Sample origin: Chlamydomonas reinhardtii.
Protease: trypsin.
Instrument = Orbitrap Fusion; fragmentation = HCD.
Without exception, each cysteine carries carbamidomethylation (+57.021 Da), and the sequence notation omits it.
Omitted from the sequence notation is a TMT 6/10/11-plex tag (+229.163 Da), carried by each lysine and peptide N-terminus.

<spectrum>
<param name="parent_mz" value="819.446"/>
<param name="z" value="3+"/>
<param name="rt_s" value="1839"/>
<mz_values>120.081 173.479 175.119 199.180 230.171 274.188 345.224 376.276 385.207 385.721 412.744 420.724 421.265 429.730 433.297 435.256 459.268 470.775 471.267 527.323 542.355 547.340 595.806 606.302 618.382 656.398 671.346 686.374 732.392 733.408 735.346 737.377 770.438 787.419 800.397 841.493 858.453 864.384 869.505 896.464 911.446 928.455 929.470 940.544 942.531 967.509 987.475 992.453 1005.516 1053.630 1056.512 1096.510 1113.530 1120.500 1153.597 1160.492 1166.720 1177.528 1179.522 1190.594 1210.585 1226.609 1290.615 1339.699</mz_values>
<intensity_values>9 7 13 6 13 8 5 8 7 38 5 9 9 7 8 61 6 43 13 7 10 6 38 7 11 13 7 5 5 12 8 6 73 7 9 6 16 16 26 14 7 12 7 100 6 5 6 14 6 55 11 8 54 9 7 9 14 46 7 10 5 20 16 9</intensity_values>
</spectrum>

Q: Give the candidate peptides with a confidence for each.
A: QIANNVAIIIGQQEEM(+15.99)NAVR
ID confidence: very high

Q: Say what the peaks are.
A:
175.12 y1
230.17 whole tag
274.19 y2
345.22 y3
459.27 y4
542.36 b3
606.30 y5
656.40 b4
671.35 y6-CH4SO
735.35 y6
770.44 b5
800.40 y7-CH4SO
864.38 y7
869.51 b6
928.46 y8-CH4SO
940.54 b7
992.45 y8
1053.63 b8
1056.51 y9-CH4SO
1113.53 y10-CH4SO
1120.50 y9
1160.49 y10-NH3
1166.72 b9
1177.53 y10
1226.61 y11-CH4SO
1290.62 y11
1339.70 y12-CH4SO